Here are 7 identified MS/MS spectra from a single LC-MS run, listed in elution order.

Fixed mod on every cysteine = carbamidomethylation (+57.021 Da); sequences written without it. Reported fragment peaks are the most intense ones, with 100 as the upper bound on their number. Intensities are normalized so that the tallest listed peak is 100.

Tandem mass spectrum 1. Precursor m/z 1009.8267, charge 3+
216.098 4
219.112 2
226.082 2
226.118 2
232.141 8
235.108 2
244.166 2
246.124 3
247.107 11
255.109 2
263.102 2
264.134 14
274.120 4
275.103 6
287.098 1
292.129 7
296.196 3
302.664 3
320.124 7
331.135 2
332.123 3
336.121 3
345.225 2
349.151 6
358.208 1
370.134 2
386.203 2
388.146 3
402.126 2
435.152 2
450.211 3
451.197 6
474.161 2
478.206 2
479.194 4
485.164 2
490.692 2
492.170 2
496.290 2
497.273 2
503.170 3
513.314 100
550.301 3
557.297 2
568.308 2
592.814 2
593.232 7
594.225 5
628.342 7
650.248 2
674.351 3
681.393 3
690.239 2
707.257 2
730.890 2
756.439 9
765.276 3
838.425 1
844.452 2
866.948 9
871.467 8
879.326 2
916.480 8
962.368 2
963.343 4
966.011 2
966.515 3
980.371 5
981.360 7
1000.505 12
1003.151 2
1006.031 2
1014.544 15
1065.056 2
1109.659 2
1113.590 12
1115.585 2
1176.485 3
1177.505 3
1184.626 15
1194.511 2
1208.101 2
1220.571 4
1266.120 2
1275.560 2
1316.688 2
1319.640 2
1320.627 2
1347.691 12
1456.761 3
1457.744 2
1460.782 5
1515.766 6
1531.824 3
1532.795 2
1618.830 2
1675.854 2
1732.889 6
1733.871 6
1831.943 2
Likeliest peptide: QYGFDGDNTPVVGGSALYALEDKDPAIGR with an M+2 precursor
Chance of being right: 99%
Explained intensity: 78%; Protein's organism: Echinococcus multilocularis; Observed mass: 3026.458 Da (M+2 peak); Order not fixed by the main ion series: Q1-Y2, F4-D5, G6-N8, P25-A26, G28-R29
Peak assignments: 232.141 y2, 345.225 y3, 513.314 y5, 628.342 y6, 756.439 y7, 871.467 y8, 1000.505 y9, 1113.590 y10, 557.297 y10++, 1184.626 y11, 592.814 y11++, 1347.691 y12, 674.351 y12++, 1460.782 y13, 730.890 y13++, 1531.824 y14, 1618.830 y15, 1675.854 y16, 838.425 y16++, 1732.889 y17, 866.948 y17++, 1831.943 y18, 916.480 y18++, 966.011 y19++, 1014.544 y20++, 1065.056 y21++, 1208.101 y24++, 292.129 b2, 349.151 b3, 1194.511 b11, 496.290 y5-NH3, 1006.031 y20-NH3++, 274.120 b2-H2O, 275.103 b2-NH3, 331.135 b3-H2O, 332.123 b3-NH3, 478.206 b4-H2O, 479.194 b4-NH3, 593.232 b5-H2O, 594.225 b5-NH3, 650.248 b6-H2O, 765.276 b7-H2O, 879.326 b8-H2O, 980.371 b9-H2O, 981.360 b9-NH3, 1176.485 b11-H2O, 1275.560 b12-H2O, 264.134 a2, 1003.151 p-H2O+++, 216.098 internal-NT, 235.108 internal-YA, 263.102 internal-FD, 287.098 internal-GDN, 296.196 internal-PVV, 320.124 internal-GFD, 388.146 internal-GDNT, 402.126 internal-DGDN, 435.152 internal-FDGD, 497.273 internal-PVVGGS, 966.515 y19++ isotope

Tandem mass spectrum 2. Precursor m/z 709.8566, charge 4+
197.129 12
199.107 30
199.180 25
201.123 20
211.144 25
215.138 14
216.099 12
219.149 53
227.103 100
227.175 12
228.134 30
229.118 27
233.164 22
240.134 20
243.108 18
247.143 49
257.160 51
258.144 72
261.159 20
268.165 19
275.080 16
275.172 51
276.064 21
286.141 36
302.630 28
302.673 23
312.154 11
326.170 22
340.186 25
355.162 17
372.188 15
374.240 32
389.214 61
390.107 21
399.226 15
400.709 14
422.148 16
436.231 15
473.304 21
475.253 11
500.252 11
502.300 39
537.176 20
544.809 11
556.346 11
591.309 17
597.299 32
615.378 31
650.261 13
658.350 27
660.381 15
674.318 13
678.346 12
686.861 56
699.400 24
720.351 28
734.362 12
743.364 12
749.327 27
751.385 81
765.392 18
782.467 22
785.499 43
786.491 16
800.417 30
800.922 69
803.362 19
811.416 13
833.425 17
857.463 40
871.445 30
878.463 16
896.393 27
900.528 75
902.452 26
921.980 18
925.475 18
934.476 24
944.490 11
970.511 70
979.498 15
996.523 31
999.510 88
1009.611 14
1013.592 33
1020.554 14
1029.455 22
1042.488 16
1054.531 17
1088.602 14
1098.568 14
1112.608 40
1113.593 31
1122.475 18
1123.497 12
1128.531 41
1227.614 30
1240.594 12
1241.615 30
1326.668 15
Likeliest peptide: VFIDCNFPEIVEGYRPAEPEVVQK with an M+1 precursor
Chance of being right: 99%
Explained intensity: 38%; Protein's organism: Echinococcus multilocularis; Observed mass: 2835.397 Da (M+1 peak); Order not fixed by the main ion series: V1-F2, I3-D4, C5-N6, Y14-R15, P16-E18, P19-E20, Q23-K24
Peak assignments: 275.172 y2, 374.240 y3, 473.304 y4, 699.400 y6, 996.523 y9, 658.350 y11++, 686.861 y12++, 751.385 y13++, 800.922 y14++, 857.463 y15++, 921.980 y16++, 970.511 y17++, 247.143 b2, 475.253 b4, 749.327 b6, 896.393 b7, 1122.475 b9, 257.160 y2-H2O, 258.144 y2-NH3, 811.416 y7-NH3, 979.498 y9-NH3, 678.346 y12-NH3++, 219.149 a2, 286.141 internal-VEG, 326.170 internal-PEV, 340.186 internal-PEI, 390.107 internal-DCN, 399.226 internal-IVEG, 422.148 internal-CNF, 537.176 internal-DCNF

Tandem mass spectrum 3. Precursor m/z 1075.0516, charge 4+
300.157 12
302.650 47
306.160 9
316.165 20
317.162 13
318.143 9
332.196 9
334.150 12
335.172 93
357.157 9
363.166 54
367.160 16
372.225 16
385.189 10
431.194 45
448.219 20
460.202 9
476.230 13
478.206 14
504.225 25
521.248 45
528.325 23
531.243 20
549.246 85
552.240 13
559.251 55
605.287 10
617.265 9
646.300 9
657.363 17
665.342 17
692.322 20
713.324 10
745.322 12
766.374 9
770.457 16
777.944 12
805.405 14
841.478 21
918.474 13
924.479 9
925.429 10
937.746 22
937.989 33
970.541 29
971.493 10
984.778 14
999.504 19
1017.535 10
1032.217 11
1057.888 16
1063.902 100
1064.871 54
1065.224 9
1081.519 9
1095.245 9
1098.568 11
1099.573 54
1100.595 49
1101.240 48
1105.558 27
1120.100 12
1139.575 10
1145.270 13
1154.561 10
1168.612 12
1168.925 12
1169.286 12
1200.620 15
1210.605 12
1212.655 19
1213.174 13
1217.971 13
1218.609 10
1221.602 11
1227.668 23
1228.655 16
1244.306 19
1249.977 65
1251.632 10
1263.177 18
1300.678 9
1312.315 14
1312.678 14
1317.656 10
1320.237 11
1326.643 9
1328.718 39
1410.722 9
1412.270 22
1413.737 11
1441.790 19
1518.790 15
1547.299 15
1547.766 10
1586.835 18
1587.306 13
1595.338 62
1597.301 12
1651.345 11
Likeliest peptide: ASGFWPFADQPGPDGQLTGKLEAEIELLTKEEALERPAGK with an M+1 precursor
Chance of being right: 98%
Explained intensity: 51%; Protein's organism: Echinococcus multilocularis; Observed mass: 4296.177 Da (M+1 peak); Order not fixed by the main ion series: A1-F4, A8-Q10, P11-D14, G15-L17, G19-K20, L21-E26, P37-K40
Peak assignments: 372.225 y4, 528.325 y5, 657.363 y6, 770.457 y7, 841.478 y8, 970.541 y9, 1099.573 y10, 1227.668 y11, 1328.718 y12, 1441.790 y13, 777.944 y14++, 1120.100 y20++, 1212.655 y22++, 1263.177 y23++, 1412.270 y26++, 1595.338 y30++, 1063.902 y30+++, 1168.612 y33+++, 1249.977 y35+++, 363.166 b4, 549.246 b5, 646.300 b6, 1586.835 y30-NH3++, 531.243 b5-H2O, 335.172 a4, 521.248 a5, 316.165 internal-PFA, 367.160 internal-PGPD, 431.194 internal-PFAD, 478.206 internal-SGFW, 552.240 internal-PGPDGQ, 559.251 internal-PFADQ

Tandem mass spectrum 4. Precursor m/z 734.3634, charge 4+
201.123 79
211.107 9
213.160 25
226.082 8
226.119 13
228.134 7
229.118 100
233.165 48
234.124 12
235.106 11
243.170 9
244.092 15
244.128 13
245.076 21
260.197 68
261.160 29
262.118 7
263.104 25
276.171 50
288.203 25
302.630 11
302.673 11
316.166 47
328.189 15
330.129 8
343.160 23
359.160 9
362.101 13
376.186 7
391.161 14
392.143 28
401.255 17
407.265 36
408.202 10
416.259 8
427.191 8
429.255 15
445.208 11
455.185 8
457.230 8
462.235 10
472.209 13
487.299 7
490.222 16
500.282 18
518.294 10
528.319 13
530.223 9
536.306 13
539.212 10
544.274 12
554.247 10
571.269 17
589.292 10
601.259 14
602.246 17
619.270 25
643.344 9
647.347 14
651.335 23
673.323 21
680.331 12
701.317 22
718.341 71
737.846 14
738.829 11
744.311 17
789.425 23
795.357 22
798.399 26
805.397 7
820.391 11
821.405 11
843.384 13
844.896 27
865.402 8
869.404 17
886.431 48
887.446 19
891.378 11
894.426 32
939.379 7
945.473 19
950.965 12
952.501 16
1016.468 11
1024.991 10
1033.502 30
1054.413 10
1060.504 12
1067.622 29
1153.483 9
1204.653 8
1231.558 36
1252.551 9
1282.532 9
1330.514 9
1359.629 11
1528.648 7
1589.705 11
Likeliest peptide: VEVENFPAFIVVDDKGNDFFDEFKL with an M+1 precursor
Chance of being right: 99%
Explained intensity: 65%; Protein's organism: Echinococcus multilocularis; Observed mass: 2933.424 Da (M+1 peak); Order not fixed by the main ion series: V1-E2, P7-A8, G16-N17, K24-L25
Peak assignments: 260.197 y2, 407.265 y3, 536.306 y4, 651.335 y5, 798.399 y6, 945.473 y7, 1060.504 y8, 1231.558 y10, 680.331 y11++, 737.846 y12++, 1589.705 y13, 795.357 y13++, 844.896 y14++, 894.426 y15++, 950.965 y16++, 229.118 b2, 328.189 b3, 457.230 b4, 571.269 b5, 718.341 b6, 886.431 b8, 1033.502 b9, 243.170 y2-NH3, 518.294 y4-H2O, 211.107 b2-H2O, 554.247 b5-NH3, 701.317 b6-NH3, 1016.468 b9-NH3, 201.123 a2, 213.160 internal-IV, 226.082 internal-EN-H2O, 233.165 internal-FI-CO, 234.124 internal-NF-CO, 235.106 internal-DF-CO, 244.092 internal-EN, 244.128 internal-DK, 245.076 internal-DE, 261.160 internal-FI, 262.118 internal-NF, 263.104 internal-DF, 276.171 internal-FK, 316.166 internal-FPA, 330.129 internal-VDD, 343.160 internal-VEN, 391.161 internal-ENF, 392.143 internal-FDE, 528.319 internal-PAFIV, 539.212 internal-FFDE

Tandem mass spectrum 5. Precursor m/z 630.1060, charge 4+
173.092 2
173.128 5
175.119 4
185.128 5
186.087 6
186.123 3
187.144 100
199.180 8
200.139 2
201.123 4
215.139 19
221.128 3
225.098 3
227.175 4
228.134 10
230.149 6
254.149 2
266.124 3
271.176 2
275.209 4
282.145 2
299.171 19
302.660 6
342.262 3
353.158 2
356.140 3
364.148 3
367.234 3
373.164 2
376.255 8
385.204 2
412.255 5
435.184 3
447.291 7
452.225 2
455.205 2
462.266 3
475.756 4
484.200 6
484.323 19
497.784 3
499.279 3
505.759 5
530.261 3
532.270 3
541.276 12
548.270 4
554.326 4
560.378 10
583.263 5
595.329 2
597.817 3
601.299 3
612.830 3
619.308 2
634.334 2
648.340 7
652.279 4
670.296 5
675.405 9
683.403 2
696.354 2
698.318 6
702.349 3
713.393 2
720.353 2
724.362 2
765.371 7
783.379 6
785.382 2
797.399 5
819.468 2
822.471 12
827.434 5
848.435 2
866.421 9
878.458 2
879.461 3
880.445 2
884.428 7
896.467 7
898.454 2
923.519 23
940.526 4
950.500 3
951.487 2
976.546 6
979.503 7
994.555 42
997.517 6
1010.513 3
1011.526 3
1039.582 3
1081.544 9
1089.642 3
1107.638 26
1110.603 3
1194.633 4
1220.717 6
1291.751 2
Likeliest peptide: TLMSHQVSILNALIATFDLATKK with an M+2 precursor
Chance of being right: 99%
Explained intensity: 69%; Protein's organism: Echinococcus multilocularis; Observed mass: 2516.395 Da (M+2 peak); Order not fixed by the main ion series: T1-L2, M3-Q6
Peak assignments: 275.209 y2, 376.255 y3, 447.291 y4, 560.378 y5, 675.405 y6, 822.471 y7, 923.519 y8, 462.266 y8++, 994.555 y9, 497.784 y9++, 1107.638 y10, 554.326 y10++, 1220.717 y11, 1291.751 y12, 215.139 b2, 698.318 b6, 797.399 b7, 884.428 b8, 997.517 b9, 1110.603 b10, 612.830 b11++, 648.340 b12++, 976.546 y9-H2O, 1089.642 y10-H2O, 866.421 b8-H2O, 979.503 b9-H2O, 187.144 a2, 173.092 internal-AT, 173.128 internal-SI-CO, 185.128 internal-AL, 186.087 internal-NA, 199.180 internal-IL-CO, 200.139 internal-QV-CO, 201.123 internal-SI, 225.098 internal-SH, 227.175 internal-IL, 228.134 internal-QV, 230.149 internal-TK, 266.124 internal-HQ, 299.171 internal-LNA, 353.158 internal-SHQ, 356.140 internal-MSH, 364.148 internal-TFD, 412.255 internal-ILNA, 435.184 internal-ATFD, 452.225 internal-SHQV, 484.200 internal-MSHQ

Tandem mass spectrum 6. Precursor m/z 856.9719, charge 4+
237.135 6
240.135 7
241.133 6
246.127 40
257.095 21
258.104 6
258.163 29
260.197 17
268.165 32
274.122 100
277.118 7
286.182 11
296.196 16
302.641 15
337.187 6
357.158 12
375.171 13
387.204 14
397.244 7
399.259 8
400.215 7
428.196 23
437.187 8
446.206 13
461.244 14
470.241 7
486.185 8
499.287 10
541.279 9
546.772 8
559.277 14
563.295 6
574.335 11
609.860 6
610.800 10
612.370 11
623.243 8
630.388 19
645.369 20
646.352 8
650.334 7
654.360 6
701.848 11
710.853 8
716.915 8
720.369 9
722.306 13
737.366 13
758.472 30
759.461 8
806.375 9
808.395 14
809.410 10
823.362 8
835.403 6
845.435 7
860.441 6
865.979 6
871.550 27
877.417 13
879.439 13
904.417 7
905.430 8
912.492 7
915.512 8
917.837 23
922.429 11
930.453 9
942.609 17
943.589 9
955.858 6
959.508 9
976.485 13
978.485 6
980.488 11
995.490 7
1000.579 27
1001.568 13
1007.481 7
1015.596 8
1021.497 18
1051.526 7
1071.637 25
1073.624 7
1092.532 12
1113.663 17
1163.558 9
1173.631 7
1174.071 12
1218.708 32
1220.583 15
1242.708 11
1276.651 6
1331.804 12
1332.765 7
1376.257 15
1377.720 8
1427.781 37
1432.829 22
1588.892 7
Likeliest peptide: ICLTALPSGEDHVTVVAAGVTLFEALKAAEVLK with an M+2 precursor
Chance of being right: 90%
Explained intensity: 39%; Observed mass: 3423.858 Da (M+2 peak); Order not fixed by the main ion series: I1-C2, T4-L6, P7-V13, T14-V20, A28-V31, L32-K33
Peak assignments: 260.197 y2, 630.388 y6, 758.472 y7, 871.550 y8, 942.609 y9, 1071.637 y10, 1218.708 y11, 609.860 y11++, 1331.804 y12, 1432.829 y13, 716.915 y13++, 1015.596 y20++, 1376.257 y27++, 917.837 y27+++, 274.122 b2, 387.204 b3, 1276.651 b25++, 612.370 y6-H2O, 470.241 b4-H2O, 541.279 b5-H2O, 654.360 b6-H2O, 246.127 a2, 357.158 internal-CLT-H2O, 375.171 internal-CLT, 399.259 internal-LTAL, 446.206 internal-CLTA, 486.185 internal-PSGED, 623.243 internal-PSGEDH

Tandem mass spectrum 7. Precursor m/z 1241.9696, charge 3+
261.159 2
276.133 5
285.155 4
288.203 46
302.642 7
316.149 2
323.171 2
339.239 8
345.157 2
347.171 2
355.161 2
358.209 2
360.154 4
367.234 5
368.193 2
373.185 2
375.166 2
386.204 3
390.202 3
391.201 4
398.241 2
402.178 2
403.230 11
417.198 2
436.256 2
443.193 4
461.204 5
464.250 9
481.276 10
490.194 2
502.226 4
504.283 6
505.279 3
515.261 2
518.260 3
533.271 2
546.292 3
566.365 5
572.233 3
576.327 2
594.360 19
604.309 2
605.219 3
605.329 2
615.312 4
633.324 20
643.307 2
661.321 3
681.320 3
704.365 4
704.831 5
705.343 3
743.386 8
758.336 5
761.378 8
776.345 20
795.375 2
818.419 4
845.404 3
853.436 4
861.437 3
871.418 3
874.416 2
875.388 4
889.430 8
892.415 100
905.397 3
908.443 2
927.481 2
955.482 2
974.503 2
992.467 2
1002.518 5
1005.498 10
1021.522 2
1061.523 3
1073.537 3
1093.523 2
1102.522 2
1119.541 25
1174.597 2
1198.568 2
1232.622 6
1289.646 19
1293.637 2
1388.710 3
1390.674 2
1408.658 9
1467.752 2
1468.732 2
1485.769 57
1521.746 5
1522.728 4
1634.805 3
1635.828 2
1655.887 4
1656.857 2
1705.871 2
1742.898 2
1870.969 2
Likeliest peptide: DKFLEPDFTSLDIIAFGASGLPVGINIPNYDDIR with an M+1 precursor
Chance of being right: 99%
Explained intensity: 75%; Protein's organism: Echinococcus multilocularis; Observed mass: 3722.887 Da (M+1 peak); Order not fixed by the main ion series: D1-F3, P6-D7, S10-L11, I14-A15, G20-L21, I33-R34
Peak assignments: 288.203 y2, 403.230 y3, 518.260 y4, 681.320 y5, 795.375 y6, 892.415 y7, 1005.498 y8, 1119.541 y9, 1232.622 y10, 1289.646 y11, 1388.710 y12, 1485.769 y13, 743.386 y13++, 1655.887 y15, 1742.898 y16, 1870.969 y18, 391.201 b3, 504.283 b4, 633.324 b5, 845.404 b7, 992.467 b8, 1093.523 b9, 1293.637 b11, 1408.658 b12, 704.831 b12++, 1521.746 b13, 761.378 b13++, 1705.871 b15, 853.436 b15++, 955.482 b17++, 386.204 y3-NH3, 874.416 y7-H2O, 875.388 y7-NH3, 1102.522 y9-NH3, 1467.752 y13-H2O, 1468.732 y13-NH3, 927.481 y18-NH3++, 373.185 b3-H2O, 615.312 b5-H2O, 605.329 a5, 261.159 internal-FL, 276.133 internal-AFG, 285.155 internal-GIN, 316.149 internal-SLD, 347.171 internal-AFGA, 360.154 internal-PDF, 367.234 internal-GLPV, 375.166 internal-PNY, 390.202 internal-FLE, 398.241 internal-GINI, 417.198 internal-TSLD, 461.204 internal-PDFT, 481.276 internal-PVGIN, 490.194 internal-PNYD, 594.360 internal-PVGINI, 605.219 internal-PNYDD, 661.321 internal-PDFTSL

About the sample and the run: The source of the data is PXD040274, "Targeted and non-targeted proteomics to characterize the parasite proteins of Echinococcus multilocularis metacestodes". The sample under study is from Echinococcus multilocularis. Vesicle tissue lysed in 8 M urea, reduced, alkylated, short SDS-PAGE, lane cut into five slices, in-gel trypsin digestion; nanoLC C18 40-min gradient on Q Exactive, data-dependent top-10 label-free acquisition. Digested with trypsin. Fragmentation type: HCD.